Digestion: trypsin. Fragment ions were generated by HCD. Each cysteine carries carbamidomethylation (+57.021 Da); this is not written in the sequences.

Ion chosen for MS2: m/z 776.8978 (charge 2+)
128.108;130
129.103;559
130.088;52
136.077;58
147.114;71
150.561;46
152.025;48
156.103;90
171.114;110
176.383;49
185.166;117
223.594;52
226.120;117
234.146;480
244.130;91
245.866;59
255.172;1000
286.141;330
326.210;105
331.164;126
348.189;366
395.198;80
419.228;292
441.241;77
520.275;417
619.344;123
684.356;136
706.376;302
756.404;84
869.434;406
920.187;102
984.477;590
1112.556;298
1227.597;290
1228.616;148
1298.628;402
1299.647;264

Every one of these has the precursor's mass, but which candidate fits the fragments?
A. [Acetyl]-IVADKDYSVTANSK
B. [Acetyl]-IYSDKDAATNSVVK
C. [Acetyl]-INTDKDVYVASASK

Best fit: A
Matched b and y ions per candidate: 17 for A, 2 for B and 3 for C.

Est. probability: 0.99
Identified fragments:
255.17	b2
984.48	y9
129.10	y1-H2O
234.15	y2
520.28	y5
869.43	y8
1298.63	y12
348.19	y3
286.14	int. VAD
706.38	y7
1112.56	y10
419.23	y4
1227.60	y11
684.36	b6
128.11	a1
331.16	y3-NH3
619.34	y6
171.11	int. VA
326.21	b3
244.13	int. DK
156.10	b1
441.24	b4
147.11	y1
136.08	immonium Y
130.09	y1-NH3